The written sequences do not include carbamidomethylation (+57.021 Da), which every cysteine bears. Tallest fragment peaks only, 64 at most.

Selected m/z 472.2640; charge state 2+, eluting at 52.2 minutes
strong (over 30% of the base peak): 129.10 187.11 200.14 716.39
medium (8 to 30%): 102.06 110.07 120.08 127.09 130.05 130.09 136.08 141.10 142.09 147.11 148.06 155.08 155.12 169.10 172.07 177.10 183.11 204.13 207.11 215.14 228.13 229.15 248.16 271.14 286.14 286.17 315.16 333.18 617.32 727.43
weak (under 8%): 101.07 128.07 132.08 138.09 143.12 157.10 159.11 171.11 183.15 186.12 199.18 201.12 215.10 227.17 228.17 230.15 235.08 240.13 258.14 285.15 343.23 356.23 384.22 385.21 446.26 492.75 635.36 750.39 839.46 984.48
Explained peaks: E immonium 102.06, y1-H2O+ 129.10, y1-NH3+ 130.09, y1+ 147.11, y2-H2O+ 186.12, y2-NH3+ 187.11, a2+ 200.14, y2+ 204.13, b2+ 228.13, int(VGN) 271.14, int(GNI) 285.15, y3-H2O+ 315.16, y3+ 333.18, a4+ 356.23, b4+ 384.22, y4+ 446.26, y6+ 617.32, y7+ 716.39
Suggested sequence: NIVGNIEGK (near certain)
Error: +0.0 ppm
Explained intensity: 51%
Measured neutral mass: 942.513 Da
Termini: one end was not made by the enzyme
Stretches of unproven order: N1-I2

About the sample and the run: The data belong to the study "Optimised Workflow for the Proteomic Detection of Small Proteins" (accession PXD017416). Source organism: Bacillus subtilis subsp. subtilis str. 168. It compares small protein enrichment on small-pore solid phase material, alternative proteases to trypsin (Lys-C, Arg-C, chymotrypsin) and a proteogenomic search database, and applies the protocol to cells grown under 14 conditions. Experimental condition: strain: 168 trp+; material: cells (intracellular proteins); extract: Lys-C digest; method: Q Exactive, HCD. Cleaved with trypsin. Fragmentation | HCD.